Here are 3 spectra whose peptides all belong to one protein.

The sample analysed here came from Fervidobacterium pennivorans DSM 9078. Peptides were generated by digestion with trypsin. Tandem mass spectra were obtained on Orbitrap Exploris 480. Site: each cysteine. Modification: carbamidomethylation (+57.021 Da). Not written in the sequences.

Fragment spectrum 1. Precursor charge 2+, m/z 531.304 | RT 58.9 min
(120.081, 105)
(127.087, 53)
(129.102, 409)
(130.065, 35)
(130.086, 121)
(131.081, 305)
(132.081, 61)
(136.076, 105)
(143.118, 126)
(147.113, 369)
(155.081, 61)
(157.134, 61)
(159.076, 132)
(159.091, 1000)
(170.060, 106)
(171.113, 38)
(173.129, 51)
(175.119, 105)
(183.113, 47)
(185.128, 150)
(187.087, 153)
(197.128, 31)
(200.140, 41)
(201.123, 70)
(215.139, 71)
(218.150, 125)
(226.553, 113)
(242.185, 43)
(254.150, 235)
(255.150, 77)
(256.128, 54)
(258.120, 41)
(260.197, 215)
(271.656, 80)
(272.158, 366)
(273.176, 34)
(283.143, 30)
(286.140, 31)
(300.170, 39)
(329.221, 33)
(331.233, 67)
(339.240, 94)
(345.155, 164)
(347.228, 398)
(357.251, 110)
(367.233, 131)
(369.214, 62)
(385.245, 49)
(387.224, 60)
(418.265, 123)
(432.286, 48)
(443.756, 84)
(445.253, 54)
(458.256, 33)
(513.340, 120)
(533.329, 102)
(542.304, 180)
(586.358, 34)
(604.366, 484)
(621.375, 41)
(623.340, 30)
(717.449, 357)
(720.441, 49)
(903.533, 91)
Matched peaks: y(1) (147.113), y(2) (218.150), y(3) (331.233), y(4) (432.286), y(5) (533.329), y(6) (604.366), y(7) (717.449), y(8) (903.533), b(2) (159.076), b(3) (345.155), y(1)-H2O (129.102), y(1)-NH3 (130.086), y(2)-H2O (200.140), y(2)-NH3 (201.123), y(6)-H2O (586.358), y(8)-NH3^2 (443.756), a(2) (131.081), internal-IA-CO (157.134), internal-IA (185.128), internal-TL-H2O (197.128), internal-TL (215.139), internal-WI (300.170), internal-IATT (387.224), imm. W (159.091)
Suggested sequence: SAWIATTLAK
Assignment confidence: 0.99
Probable second peptide in the scan: LLSHVAVVEVPGVNR, 3+, precursor 530.31. Ions: y(1) (175.119), y(4) (445.253), y(5) (542.304), b(6) (621.375), b(7) (720.441)

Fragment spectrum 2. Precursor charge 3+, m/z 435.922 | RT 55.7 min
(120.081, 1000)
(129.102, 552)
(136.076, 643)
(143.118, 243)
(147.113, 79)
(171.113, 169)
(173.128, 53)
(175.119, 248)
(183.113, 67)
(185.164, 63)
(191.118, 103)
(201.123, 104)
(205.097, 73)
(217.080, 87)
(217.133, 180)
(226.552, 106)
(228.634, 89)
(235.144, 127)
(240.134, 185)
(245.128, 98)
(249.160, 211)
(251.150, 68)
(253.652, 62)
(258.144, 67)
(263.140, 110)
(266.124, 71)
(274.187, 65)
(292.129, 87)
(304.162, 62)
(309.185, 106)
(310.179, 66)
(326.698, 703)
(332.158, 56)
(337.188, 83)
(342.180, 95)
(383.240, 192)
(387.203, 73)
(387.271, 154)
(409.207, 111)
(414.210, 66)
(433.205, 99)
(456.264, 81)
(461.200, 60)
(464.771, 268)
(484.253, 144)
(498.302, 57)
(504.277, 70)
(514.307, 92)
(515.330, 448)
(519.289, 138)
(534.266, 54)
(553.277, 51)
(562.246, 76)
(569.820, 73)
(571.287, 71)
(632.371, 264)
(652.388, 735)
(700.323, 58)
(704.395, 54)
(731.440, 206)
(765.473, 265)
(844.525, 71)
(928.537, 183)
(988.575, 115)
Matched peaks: y(1) (147.113), y(4) (519.289), y(5) (632.371), y(6) (731.440), y(7) (844.525), y(9) (988.575), b(2) (171.113), y(1)-H2O (129.102), a(2) (143.118), internal-GSL-H2O (240.134), internal-GSL (258.144), internal-FGS (292.129), imm. F (120.081)
Suggested sequence: VAFGSLVLSERK
Assignment confidence: 0.99

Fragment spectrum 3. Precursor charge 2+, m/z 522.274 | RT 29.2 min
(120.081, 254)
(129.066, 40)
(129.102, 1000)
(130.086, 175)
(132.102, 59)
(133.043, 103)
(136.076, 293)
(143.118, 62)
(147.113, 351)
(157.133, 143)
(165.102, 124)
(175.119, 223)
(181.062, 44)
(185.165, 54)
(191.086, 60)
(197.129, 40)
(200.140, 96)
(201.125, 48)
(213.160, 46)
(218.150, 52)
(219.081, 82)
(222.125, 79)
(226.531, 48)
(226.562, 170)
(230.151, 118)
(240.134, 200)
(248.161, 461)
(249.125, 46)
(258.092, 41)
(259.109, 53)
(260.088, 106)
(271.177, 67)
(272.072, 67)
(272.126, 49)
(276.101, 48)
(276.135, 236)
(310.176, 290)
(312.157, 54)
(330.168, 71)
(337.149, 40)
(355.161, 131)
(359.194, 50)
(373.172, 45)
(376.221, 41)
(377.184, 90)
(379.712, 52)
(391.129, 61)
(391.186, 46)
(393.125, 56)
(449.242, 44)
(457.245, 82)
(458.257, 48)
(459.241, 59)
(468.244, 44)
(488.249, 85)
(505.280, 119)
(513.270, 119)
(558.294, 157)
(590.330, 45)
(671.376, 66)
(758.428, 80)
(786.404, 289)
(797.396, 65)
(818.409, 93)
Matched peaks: y(1) (147.113), y(2) (310.176), y(3) (457.245), y(4) (558.294), y(5) (671.376), y(6) (786.404), b(3) (373.172), y(1)-H2O (129.102), y(1)-NH3 (130.086), y(7)-NH3^2 (449.242), b(2)-H2O (240.134), b(3)-H2O (355.161), b(4)-H2O (468.244), a(2) (230.151), parent-H2O^2 (513.270), internal-DIT-H2O (312.157), internal-DIT (330.168), imm. F (120.081), imm. Y (136.076)
Suggested sequence: EKDITFYK
Assignment confidence: 0.99

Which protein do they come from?
AICAR transformylase/IMP cyclohydrolase PurH (Ferpe_1967, H9UES2).

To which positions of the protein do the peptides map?
VAFGSLVLSERK (169-180), SAWIATTLAK (234-243), EKDITFYK (292-299).

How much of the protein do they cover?
The peptides cover 30 of the 307 residues, i.e. 10%.